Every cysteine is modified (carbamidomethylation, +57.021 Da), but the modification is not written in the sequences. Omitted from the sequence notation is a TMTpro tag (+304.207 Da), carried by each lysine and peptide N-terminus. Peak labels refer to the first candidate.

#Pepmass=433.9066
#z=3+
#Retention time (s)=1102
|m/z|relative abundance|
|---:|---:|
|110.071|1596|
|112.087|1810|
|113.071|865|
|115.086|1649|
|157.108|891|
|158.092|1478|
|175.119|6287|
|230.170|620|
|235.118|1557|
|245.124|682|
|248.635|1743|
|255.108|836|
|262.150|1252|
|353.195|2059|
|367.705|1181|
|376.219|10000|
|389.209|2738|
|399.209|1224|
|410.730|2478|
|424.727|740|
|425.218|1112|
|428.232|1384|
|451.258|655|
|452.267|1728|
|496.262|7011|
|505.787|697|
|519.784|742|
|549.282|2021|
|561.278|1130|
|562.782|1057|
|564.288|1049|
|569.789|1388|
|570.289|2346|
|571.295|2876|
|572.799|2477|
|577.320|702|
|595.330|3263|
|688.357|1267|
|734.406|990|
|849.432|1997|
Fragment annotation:
- y1+, 175.119
- y2+, 262.150
- y3+, 399.209
- y4+, 496.262
- y4++, 248.635
- y5+, 595.330
- y6++, 376.219
- b2+, 549.282
- b3++, 353.195
- b5++, 451.258
- b6++, 519.784
- y1-H2O+, 157.108
- y1-NH3+, 158.092
- y2-NH3+, 245.124
- y5-H2O+, 577.320
- y6-NH3+, 734.406
- y6-NH3++, 367.705
- y7-NH3+, 849.432
- y7-H2O++, 424.727
- y7-NH3++, 425.218
- b3-NH3+, 688.357
- precursor-NH3+++, 428.232
- int(PH), 235.118
- immonium H, 110.071
- immonium R-NH3, 112.087
Likeliest peptide: EDRVPHSR
Confidence: firm
Molecular formula: C48[13C]7H91N17[15N]2O17; Theoretical neutral mass: 1298.7016 Da; Matched intensity: 69%; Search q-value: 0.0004; Source protein: Fibronectin (FN1, P02751); Location: 1494-1501; Taxon: Homo sapiens

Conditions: The sample analysed here came from Homo sapiens. Digestion protease: trypsin. MS/MS on Orbitrap Exploris 480, fragmentation by HCD.